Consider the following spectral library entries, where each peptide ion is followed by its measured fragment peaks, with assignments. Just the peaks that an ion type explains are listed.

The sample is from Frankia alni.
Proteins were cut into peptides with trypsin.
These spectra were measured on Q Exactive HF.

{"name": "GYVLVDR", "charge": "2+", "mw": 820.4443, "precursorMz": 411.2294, "data": [[72.081, 53, "immonium V"], [86.097, 29, "immonium L/I"], [112.088, 1, "immonium R-17"], [136.076, 45, "immonium Y"], [158.092, 3, "y1-17"], [175.119, 42, "y1"], [185.165, 16, "internal VL-28"], [193.097, 100, "a2"], [213.159, 9, "internal VL"], [221.092, 45, "b2"], [273.119, 8, "y2-17"], [290.145, 5, "y2"], [320.161, 8, "b3"], [372.188, 4, "y3-17"], [389.214, 38, "y3"], [485.271, 2, "y4-17"], [502.298, 61, "y4"], [601.367, 37, "y5"]]}
Estimated confidence: very strong

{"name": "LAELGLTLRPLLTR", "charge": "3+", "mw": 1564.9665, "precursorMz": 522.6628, "data": [[143.118, 4, "internal LG-28"], [157.134, 48, "a2"], [158.093, 1, "y1-17"], [171.113, 3, "internal LG"], [173.093, 3, "internal AE-28"], [175.119, 17, "y1"], [183.149, 3, "internal PL-28"], [185.129, 37, "b2"], [187.144, 1, "internal LT-28"], [197.128, 5, "internal LT-18"], [201.087, 4, "internal AE"], [211.144, 1, "internal PL"], [215.139, 6, "internal LT"], [225.124, 2, "internal EL-18"], [243.135, 1, "internal EL"], [259.139, 2, "y2-17"], [286.175, 1, "a3"], [314.171, 13, "b3"], [434.789, 4, "y7^2+"], [485.315, 12, "y8^2+"], [541.853, 6, "y9^2+"], [570.367, 57, "y10^2+"], [599.388, 10, "y5"], [626.909, 53, "y11^2+"], [682.423, 8, "y12-18^2+"], [691.431, 100, "y12^2+"], [717.945, 3, "y13-18^2+"], [718.434, 1, "y13-17^2+"], [726.950, 76, "y13^2+"], [738.460, 3, "y6-17"], [851.547, 2, "y7-17"], [952.594, 4, "y8-17"], [1122.697, 3, "y10-17"]]}
Estimated confidence: very strong

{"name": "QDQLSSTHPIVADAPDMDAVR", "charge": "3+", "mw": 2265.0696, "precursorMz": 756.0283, "data": [[175.119, 25, "y1"], [183.149, 14, "internal PI-28"], [211.144, 9, "internal PI"], [226.082, 16, "b2-18"], [227.066, 10, "b2-17"], [244.093, 35, "b2"], [345.224, 30, "y3"], [355.125, 77, "b3-17"], [372.150, 22, "b3"], [402.189, 43, "y7^2+"], [413.176, 14, "internal SSTH"], [440.207, 8, "b8-18^2+"], [460.251, 9, "y4"], [468.208, 9, "b4-17"], [496.274, 7, "internal PIVAD"], [545.266, 20, "b10-18^2+"], [591.288, 37, "y5"], [685.345, 7, "y13^2+"], [687.828, 8, "b13-18^2+"], [688.332, 9, "b13-17^2+"], [706.321, 28, "y6"], [750.034, 24, "precursor-18^3+"], [803.370, 100, "y7"], [874.405, 53, "y8"], [879.398, 23, "b8-18"], [880.379, 13, "b8-17"], [891.431, 27, "y17^2+"], [891.925, 36, "y17^2+ isotope"], [947.974, 9, "y18^2+"], [989.438, 31, "y9"], [1003.483, 8, "y19-17^2+"], [1003.992, 12, "y19-17^2+ isotope"], [1060.464, 43, "y10"], [1069.513, 14, "y20^2+"], [1090.504, 7, "b10-17"], [1159.542, 47, "y11"], [1189.590, 7, "b11-17"], [1369.681, 58, "y13"], [1375.646, 9, "b13-17"], [1446.689, 9, "b14-17"]]}
Estimated confidence: very strong

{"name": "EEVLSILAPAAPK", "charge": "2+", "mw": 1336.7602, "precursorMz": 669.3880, "data": [[102.055, 7, "a1"], [129.102, 20, "y1-18"], [143.082, 17, "internal AA"], [147.113, 8, "y1"], [169.098, 7, "internal AP"], [173.129, 7, "internal LS-28"], [183.113, 5, "internal LS-18"], [185.165, 16, "internal VL-28"], [201.123, 15, "internal LS"], [213.160, 9, "internal VL"], [226.155, 9, "y2-18"], [229.118, 9, "internal EV"], [231.097, 25, "a2"], [240.134, 18, "internal APA"], [241.082, 22, "b2-18"], [244.166, 60, "y2"], [259.092, 100, "b2"], [282.181, 6, "internal LAP"], [296.197, 6, "internal LSI-18"], [300.192, 6, "internal VLS"], [311.171, 9, "internal APAA"], [314.207, 8, "internal LSI"], [315.203, 17, "y3"], [340.150, 38, "b3-18"], [353.217, 6, "internal LAPA"], [358.160, 51, "b3"], [385.244, 8, "internal SILA"], [453.236, 9, "b4-18"], [471.248, 6, "b4"], [483.293, 88, "y5"], [540.266, 20, "b5-18"], [554.330, 58, "y6"], [667.415, 64, "y7"], [780.498, 33, "y8"], [867.529, 85, "y9"], [980.616, 38, "y10"], [1079.690, 8, "y11"]]}
Estimated confidence: very strong

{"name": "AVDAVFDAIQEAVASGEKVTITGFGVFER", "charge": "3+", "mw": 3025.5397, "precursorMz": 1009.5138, "data": [[286.139, 73, "b3"], [329.144, 10, "internal QEA"], [334.139, 71, "internal FDA"], [357.177, 74, "b4"], [419.226, 25, "internal ITGF"], [447.223, 26, "internal FDAI"], [456.243, 9, "b5"], [811.401, 10, "y7"], [912.451, 19, "y8"], [934.488, 9, "y18^2+"], [1054.540, 30, "y20-17^2+"], [1063.039, 20, "y20^2+"], [1119.582, 21, "y21^2+"], [1126.591, 31, "y10"], [1155.103, 26, "y22^2+"], [1212.625, 47, "y23^2+"], [1225.644, 10, "y11"], [1277.659, 8, "y24-17^2+"], [1286.162, 100, "y24^2+"], [1335.679, 24, "y25^2+"], [1382.687, 23, "b14-18"], [1428.721, 19, "y27^2+"], [1539.801, 11, "y14"], [1626.847, 11, "y15"], [1697.876, 25, "y16"]]}
Estimated confidence: strong

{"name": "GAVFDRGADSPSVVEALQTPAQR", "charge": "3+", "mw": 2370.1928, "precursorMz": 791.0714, "data": [[171.113, 17, "internal AV"], [175.119, 50, "y1"], [242.151, 13, "internal LQ"], [471.268, 83, "y4"], [571.767, 43, "b12-18^2+"], [572.317, 87, "y5"], [580.768, 16, "b12^2+"], [621.295, 34, "b13-18^2+"], [630.295, 16, "b13^2+"], [679.839, 11, "b14^2+"], [680.342, 14, "b14^2+ isotope"], [700.375, 100, "y6"], [744.356, 39, "b15^2+"], [785.064, 11, "precursor-18^3+"], [813.451, 70, "y7"], [884.500, 63, "y8"], [889.411, 46, "b9"], [976.448, 36, "b10"], [1013.523, 44, "y9"], [1112.596, 16, "y10"], [1142.540, 42, "b12-18"], [1160.548, 17, "b12"], [1259.594, 47, "b13"]]}
Estimated confidence: very strong